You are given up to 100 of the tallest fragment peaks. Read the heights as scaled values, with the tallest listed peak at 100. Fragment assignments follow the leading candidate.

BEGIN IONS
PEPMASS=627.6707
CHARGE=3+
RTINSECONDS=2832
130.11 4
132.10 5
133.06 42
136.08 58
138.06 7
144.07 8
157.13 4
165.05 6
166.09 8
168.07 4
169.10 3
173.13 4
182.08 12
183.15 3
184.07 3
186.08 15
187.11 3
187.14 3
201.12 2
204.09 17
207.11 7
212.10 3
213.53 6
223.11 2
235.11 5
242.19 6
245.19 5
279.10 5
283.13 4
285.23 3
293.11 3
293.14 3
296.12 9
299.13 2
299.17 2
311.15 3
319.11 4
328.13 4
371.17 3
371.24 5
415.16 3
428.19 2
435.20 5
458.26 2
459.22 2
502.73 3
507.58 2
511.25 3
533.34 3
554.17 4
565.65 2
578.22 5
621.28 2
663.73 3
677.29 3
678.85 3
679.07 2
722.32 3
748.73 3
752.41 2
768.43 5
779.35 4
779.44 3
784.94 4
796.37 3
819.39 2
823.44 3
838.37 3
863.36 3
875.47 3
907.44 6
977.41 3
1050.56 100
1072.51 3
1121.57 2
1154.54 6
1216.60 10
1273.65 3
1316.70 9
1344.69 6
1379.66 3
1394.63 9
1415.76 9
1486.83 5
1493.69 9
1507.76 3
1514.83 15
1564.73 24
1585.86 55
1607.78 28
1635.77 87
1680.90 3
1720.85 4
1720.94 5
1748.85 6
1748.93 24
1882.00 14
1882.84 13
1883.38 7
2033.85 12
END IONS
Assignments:
133.06: y1
296.12: y2
242.19: b2
533.34: b4
1316.70: b10
1415.76: b11
1514.83: b12
1585.86: b13
1748.93: b14
279.10: y2-NH3
1493.69: y12-H2O
1486.83: a12
1720.94: a14
136.08: Y immonium
Leading candidate: LKKYTEYSFRVVAYN
Probability: 99%
Theoretical neutral mass: 1879.9832 Da
Bond coverage: 7 of 14
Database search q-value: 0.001
Organism: Homo sapiens
Neutral mass: 1879.990 Da
Stretches of unproven order: L1-K2, K3-Y4, T5-R10

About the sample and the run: Organisms in this study: Homo sapiens and Human immunodeficiency virus 1. The sample: strain: CD4.221-C*12:02; material: B lymphoblastoid cells; treatment: HIV-1 NL4-3 PolV472A infection; genotype: virus Pol V472A mutant; time: 3 days post infection; extract: HLA class I peptides (W6/32 immunoprecipitation); fraction: odd fraction pool. Prep note: protease digestion skipped. The instrument was Q Exactive HF.